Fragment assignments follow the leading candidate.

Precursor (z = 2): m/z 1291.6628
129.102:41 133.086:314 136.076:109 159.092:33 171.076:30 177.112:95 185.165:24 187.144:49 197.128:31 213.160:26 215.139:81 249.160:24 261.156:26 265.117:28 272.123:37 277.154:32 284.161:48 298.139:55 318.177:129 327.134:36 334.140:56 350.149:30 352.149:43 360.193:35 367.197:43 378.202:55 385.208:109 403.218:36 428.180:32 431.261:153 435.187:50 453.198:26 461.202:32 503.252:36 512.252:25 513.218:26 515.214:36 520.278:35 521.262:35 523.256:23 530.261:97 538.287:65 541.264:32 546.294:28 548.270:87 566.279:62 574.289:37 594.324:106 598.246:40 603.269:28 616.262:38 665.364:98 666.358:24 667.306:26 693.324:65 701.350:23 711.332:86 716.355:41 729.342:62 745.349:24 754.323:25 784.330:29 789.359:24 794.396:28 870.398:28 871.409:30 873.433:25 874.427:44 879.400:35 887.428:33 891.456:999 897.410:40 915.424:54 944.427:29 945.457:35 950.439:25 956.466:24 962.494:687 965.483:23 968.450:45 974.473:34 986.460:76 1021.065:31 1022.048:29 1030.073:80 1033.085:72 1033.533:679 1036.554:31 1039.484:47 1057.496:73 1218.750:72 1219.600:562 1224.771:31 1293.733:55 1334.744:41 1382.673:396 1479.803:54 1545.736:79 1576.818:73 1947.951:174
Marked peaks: y2 261.156, y3 318.177, y4 431.261, y5 594.324, y6 665.364, y7 794.396, y8 891.456, y9 962.494, y10 1033.533, y11 1219.600, y12 1382.673, y13 1545.736, y1-H2O 129.102, y8-NH3 874.427, int. YL-CO 249.160, int. YL 277.154, int. APE 298.139, int. YY 327.134, int. YW 350.149, int. PEAY 461.202, int. PEAYL 574.289, Y immonium 136.076, W immonium 159.092
Suggested sequence: (ac)-AVMQRLAPKYYWAAPEAYLGNK (confidence 99%)
Explained intensity: 54%; Bond coverage: 12 of 21; From protein: Laminin subunit alpha-1 (LAMA1, P25391); Taxon: Homo sapiens; Measured neutral mass: 2581.311 Da

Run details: Taxonomy: Homo sapiens. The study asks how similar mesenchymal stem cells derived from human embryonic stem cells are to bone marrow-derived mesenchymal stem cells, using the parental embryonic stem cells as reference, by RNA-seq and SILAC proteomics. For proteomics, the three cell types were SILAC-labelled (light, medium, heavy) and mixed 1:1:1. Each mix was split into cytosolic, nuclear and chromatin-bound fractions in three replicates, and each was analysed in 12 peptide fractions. The sample: material: cultured cells; method: SILAC triplex (light, medium, heavy), Q Exactive HCD DDA; mixed cell types: embryonic stem cells, embryonic stem cell-derived MSC, bone marrow-derived MSC; extract: chromatin-bound protein fraction; fraction: 6. The method of fragmentation was HCD.